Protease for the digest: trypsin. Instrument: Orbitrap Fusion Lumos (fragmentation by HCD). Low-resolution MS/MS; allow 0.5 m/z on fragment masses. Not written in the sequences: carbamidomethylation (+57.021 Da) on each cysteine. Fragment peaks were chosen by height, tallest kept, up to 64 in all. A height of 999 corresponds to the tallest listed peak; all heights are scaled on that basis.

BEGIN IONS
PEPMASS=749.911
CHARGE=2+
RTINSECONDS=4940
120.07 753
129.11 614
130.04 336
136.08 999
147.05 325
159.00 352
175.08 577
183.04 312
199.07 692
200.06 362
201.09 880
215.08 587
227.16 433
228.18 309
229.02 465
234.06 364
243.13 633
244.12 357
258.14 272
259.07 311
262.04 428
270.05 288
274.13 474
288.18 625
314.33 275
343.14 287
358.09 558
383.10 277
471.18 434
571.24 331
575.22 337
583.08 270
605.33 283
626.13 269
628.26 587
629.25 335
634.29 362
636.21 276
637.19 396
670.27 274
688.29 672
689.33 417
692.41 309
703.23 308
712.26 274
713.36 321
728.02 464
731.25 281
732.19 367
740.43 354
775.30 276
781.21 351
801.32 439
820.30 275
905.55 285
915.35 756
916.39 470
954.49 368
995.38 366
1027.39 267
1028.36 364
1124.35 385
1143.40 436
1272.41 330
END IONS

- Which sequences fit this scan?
  LLEDINILADDVR (firm)

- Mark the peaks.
  175.08 [y1+], 199.07 [a2+], 227.16 [b2+], 274.13 [y2+], 471.18 [b4+], 575.22 [y5+], 670.27 [y6-H2O+ or a6+], 688.29 [y6+], 801.32 [y7+], 915.35 [y8+], 916.39 [y8+ 13C], 1143.40 [y10+]